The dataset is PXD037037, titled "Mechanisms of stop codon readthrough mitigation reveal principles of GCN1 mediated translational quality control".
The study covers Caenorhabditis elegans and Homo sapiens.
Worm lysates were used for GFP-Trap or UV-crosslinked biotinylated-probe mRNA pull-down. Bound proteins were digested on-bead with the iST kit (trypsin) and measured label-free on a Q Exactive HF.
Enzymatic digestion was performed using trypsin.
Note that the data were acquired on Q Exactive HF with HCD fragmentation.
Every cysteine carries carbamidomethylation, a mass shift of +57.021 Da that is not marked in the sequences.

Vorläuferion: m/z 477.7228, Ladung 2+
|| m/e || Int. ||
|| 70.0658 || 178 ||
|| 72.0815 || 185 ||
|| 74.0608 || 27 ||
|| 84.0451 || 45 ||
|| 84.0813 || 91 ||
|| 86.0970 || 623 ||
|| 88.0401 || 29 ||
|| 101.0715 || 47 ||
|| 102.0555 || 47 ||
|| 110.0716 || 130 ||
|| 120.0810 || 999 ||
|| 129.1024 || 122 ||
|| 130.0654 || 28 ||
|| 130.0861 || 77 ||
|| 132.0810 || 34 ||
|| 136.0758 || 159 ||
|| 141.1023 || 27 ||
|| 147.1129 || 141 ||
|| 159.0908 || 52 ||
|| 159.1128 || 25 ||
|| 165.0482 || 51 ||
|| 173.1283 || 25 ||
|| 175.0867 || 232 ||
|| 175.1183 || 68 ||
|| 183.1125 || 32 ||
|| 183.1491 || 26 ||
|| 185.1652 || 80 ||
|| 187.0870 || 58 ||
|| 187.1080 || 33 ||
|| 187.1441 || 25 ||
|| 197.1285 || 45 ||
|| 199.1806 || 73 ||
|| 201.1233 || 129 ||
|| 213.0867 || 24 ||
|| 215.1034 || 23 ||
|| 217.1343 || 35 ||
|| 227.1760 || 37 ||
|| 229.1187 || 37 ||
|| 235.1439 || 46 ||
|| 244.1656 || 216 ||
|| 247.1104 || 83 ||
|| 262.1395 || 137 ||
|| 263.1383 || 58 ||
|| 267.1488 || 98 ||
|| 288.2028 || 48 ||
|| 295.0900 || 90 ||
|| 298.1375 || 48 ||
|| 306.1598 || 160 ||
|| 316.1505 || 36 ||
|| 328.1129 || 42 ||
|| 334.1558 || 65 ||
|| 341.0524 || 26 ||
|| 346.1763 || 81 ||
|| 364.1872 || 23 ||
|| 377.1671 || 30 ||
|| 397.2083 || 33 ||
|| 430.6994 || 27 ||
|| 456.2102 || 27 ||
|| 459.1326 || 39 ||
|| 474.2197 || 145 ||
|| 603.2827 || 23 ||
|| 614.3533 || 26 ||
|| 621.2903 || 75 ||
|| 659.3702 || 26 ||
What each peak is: 147.11: y1; 262.14: y2; 377.17: y3; 474.22: y4; 621.29: y5; 334.16: b2; 129.10: y1-H2O; 130.09: y1-NH3; 456.21: y4-H2O; 603.28: y5-H2O; 306.16: a2; 328.11: internal PDD; 70.07: immonium P; 84.08: immonium K-NH3; 88.04: immonium D; 120.08: immonium F; 159.09: immonium W
Candidates:
* FWFPDDK, 98%
Mods: none
Elemental formula: C48H59N9O12
Calculated monoisotopic mass: 953.4283 Da
Mass error: +2.9 ppm
Bonds covered: 5 of 6
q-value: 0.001
Organism: Caenorhabditis elegans
Order not fixed by the main ion series: F1-W2